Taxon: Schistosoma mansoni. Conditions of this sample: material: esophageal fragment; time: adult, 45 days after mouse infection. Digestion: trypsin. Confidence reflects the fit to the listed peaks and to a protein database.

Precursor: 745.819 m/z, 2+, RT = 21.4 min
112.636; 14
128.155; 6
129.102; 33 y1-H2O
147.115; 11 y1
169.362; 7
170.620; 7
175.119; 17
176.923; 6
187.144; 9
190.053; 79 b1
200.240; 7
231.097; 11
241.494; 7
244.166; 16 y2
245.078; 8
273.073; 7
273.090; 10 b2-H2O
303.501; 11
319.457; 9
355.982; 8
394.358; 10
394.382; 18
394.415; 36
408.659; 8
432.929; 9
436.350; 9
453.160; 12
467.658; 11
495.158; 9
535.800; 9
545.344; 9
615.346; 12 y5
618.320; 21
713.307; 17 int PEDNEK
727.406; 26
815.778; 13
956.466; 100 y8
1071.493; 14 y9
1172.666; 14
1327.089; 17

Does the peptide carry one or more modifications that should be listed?
Yes. The peptide carries the following: acetylation on the N-terminus and oxidation on M1.

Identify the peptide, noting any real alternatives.
- [+42.0106]-M[+15.9949]TEDPEDNEKPK | firm

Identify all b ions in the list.
b1.

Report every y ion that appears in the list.
y1, y2, y5, y8 and y9.